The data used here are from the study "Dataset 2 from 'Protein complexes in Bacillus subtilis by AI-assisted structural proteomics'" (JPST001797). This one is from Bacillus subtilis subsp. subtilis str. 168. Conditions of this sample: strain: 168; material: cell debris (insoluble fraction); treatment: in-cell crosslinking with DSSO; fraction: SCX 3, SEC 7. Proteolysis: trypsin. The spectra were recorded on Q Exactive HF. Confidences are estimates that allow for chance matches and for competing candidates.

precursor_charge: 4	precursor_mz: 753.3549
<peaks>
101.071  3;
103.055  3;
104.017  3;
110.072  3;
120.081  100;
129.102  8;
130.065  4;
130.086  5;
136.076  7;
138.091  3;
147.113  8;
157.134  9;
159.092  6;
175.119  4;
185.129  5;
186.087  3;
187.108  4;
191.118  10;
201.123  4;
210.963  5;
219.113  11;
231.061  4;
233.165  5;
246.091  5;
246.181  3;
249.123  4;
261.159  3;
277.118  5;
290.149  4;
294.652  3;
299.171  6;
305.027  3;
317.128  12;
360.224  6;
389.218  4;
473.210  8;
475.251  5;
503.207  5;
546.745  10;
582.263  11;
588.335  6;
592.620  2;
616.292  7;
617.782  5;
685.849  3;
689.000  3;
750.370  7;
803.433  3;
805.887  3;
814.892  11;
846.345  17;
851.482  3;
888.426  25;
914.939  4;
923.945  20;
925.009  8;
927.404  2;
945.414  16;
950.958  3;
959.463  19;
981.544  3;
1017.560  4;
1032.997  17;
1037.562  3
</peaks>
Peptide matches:
* C[+71.0371]AAWIDDVFAAFEETDHTNTLLDNVK with an M+1 precursor (confidence 90%)
Source protein: Putative cysteine ligase BshC (bshC, P55342)
Residues: 176-201
Protein's organism: Bacillus subtilis
Measured neutral mass: 3009.390 Da (M+1 peak)
What each peak is: imm H at 110.072; imm F at 120.081; y1-H2O at 129.102; y1-NH3 at 130.086; y1 at 147.113; imm W at 159.092; int. FA-CO at 191.118; int. FA at 219.113; int. DD at 231.061; b2 at 246.091; y2 at 246.181; int. FE-CO at 249.123; int. FE at 277.118; int. FAA at 290.149; b3 at 317.128; y3 at 360.224; int. VFAA at 389.218; y4 at 475.251; b4 at 503.207; y5 at 588.335; y15+++ at 592.620; b5 at 616.292; y12++ at 685.849; y18+++ at 689.000; y13++ at 750.370; y14-H2O++ at 805.887; y14++ at 814.892; b7 at 846.345; y15++ at 888.426; y16-H2O++ at 914.939; y16++ at 923.945; b8-H2O at 927.404; b8 at 945.414; y17-NH3++ at 950.958; y17++ at 959.463; y9 at 1017.560; y18++ at 1032.997